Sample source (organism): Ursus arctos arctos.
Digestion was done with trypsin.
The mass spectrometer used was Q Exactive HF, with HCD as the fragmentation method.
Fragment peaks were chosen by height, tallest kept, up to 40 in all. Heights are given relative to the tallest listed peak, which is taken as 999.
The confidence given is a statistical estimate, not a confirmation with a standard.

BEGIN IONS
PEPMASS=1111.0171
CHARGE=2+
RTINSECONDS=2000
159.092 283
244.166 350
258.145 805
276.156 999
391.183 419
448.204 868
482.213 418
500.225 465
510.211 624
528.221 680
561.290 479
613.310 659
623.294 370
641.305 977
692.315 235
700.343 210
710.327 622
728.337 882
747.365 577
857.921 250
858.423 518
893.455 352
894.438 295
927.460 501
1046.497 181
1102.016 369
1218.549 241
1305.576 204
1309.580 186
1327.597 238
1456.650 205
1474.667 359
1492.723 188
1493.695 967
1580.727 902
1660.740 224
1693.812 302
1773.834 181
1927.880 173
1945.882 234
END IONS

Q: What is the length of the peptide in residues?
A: Number of residues: 20.

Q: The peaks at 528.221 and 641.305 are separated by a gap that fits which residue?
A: The observed gap, 113.084, agrees with the residue mass of leucine or isoleucine (L/I), 113.084.

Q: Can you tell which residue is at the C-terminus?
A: Lysine, i.e. K.

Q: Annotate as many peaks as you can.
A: 276.156 (y2), 391.183 (y3), 448.204 (y4), 561.290 (y5), 747.365 (y6), 894.438 (y7), 1493.695 (y13), 1580.727 (y14), 1693.812 (y15), 1046.497 (y19²⁺), 528.221 (b5), 641.305 (b6), 728.337 (b7), 1327.597 (b13), 1474.667 (b14), 1660.740 (b15), 1773.834 (b16), 1945.882 (b18), 258.145 (y2-H2O), 510.211 (b5-H2O), 623.294 (b6-H2O), 710.327 (b7-H2O), 1309.580 (b13-H2O), 1456.650 (b14-H2O), 1927.880 (b18-H2O), 500.225 (a5), 613.310 (a6), 700.343 (a7), 1102.016 (precursor-H2O²⁺), 159.092 (immonium W)

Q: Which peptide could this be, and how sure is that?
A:
1. EGFGHLSPTGNTEFWLGN[+0.9840]EK: confident, 99%

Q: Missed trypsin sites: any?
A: Missed cleavages: none.

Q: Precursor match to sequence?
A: The error is +3.3 ppm relative to the theoretical m/z of 1111.0135.

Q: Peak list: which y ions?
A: y2, y3, y4, y5, y6, y7, y13, y14, y15 and y19.

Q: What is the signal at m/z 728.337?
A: Peak m/z 728.337 -> b7: the first 7 residues (EGFGHLS), charge 1+.